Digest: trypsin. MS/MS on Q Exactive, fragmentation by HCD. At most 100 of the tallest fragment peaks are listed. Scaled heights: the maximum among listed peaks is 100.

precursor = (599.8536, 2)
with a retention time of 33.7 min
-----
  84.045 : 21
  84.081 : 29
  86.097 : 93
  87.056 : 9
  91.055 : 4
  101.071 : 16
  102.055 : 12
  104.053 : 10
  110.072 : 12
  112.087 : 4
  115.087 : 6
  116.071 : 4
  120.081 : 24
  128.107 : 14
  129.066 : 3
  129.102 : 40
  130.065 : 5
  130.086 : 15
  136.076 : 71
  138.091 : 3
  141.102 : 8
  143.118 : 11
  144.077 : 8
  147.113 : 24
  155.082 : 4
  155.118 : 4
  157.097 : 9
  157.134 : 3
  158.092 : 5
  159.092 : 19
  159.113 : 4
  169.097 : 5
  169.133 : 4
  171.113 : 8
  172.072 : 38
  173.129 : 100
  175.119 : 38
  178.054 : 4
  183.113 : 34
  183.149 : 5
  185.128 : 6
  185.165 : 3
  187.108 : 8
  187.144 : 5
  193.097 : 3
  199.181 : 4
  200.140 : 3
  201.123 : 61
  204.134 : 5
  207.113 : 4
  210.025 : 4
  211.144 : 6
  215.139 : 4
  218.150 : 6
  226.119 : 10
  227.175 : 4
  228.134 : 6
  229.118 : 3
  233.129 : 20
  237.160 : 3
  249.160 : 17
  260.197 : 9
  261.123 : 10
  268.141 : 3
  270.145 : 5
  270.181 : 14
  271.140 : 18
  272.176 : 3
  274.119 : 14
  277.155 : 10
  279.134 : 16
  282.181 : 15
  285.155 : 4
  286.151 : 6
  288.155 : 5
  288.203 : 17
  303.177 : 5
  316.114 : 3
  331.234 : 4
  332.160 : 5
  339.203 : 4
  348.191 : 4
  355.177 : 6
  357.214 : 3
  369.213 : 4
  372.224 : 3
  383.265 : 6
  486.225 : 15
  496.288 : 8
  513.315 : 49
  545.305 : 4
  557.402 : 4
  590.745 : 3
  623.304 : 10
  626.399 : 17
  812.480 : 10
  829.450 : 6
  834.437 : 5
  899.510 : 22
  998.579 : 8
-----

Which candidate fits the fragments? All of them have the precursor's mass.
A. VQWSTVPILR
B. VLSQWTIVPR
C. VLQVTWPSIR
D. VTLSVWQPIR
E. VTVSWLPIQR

E

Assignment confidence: 99%
Identified fragments: [(84.045, "immonium Q-NH3"), (86.097, "immonium L/I"), (101.071, "immonium Q"), (112.087, "immonium R-NH3"), (158.092, "y1-NH3"), (159.092, "immonium W"), (173.129, "a2"), (175.119, "y1"), (183.113, "b2-H2O"), (201.123, "b2"), (270.145, "internal TVS-H2O"), (282.181, "b3-H2O"), (286.151, "y2-NH3"), (288.155, "internal TVS"), (303.177, "y2"), (339.203, "internal PIQ"), (369.213, "b4-H2O"), (496.288, "y4-NH3"), (513.315, "y4"), (626.399, "y5"), (812.480, "y6"), (899.510, "y7"), (998.579, "y8")]